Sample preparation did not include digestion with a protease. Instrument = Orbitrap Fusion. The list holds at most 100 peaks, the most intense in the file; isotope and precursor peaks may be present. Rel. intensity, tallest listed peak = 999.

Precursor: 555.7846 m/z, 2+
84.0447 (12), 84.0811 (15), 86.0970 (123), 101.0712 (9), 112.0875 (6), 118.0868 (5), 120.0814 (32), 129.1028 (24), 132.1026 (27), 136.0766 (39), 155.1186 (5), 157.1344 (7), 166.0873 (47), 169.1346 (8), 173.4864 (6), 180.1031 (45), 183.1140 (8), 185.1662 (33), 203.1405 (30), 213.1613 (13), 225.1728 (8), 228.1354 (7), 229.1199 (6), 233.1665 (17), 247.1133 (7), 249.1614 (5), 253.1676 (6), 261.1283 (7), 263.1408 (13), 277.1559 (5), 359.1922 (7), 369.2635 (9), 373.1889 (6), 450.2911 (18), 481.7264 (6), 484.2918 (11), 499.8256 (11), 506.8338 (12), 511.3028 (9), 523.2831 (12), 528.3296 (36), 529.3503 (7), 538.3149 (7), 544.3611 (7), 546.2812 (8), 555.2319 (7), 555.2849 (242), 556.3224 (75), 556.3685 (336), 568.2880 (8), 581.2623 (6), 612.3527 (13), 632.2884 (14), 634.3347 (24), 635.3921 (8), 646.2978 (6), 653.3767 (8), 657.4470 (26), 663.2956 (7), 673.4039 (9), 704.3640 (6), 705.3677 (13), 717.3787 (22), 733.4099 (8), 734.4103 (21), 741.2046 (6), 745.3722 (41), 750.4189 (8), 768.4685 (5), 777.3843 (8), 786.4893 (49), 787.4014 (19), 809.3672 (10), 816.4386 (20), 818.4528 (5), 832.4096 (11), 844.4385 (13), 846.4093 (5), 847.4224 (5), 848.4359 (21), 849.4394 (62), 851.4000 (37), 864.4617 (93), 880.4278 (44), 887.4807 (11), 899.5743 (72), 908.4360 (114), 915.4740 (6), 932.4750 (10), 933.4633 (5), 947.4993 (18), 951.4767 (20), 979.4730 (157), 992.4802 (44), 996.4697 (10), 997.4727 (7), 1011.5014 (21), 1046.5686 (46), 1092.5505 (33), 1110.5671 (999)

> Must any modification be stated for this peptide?
Reportable modification: yes; oxidation on M2.

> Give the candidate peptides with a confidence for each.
{"VM(+15.99)NDRLYAI": "secure, 99%"}

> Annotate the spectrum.
y1	132.1026
y2	203.1405
y5	635.3921
y6	750.4189
y7	864.4617
y8	1011.5014
b2	247.1133
b5	632.2884
b6	745.3722
b6(2+)	373.1889
b7	908.4360
b8	979.4730
y8-CH4SO	947.4993
b2-CH4SO	183.1140
b5-CH4SO	568.2880
b7-CH4SO	844.4385
b8-CH4SO	915.4740
b8-NH3(2+)	481.7264
a6	717.3787
a8	951.4767
parent	1110.5671
imm L/I	86.0970
imm R-NH3	112.0875
imm Y	136.0766

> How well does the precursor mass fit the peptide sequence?
m/z (calc) = 555.7842; error = +0.6 ppm.

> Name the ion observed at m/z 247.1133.
m/z 247.1133 represents b2, namely the first 2 residues (VM), charge 1+.

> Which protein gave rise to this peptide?
Kelch-like protein 14 (KLHL14, Q9P2G3), residues 515 to 523.

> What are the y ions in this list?
y1, y2, y5, y6, y7 and y8.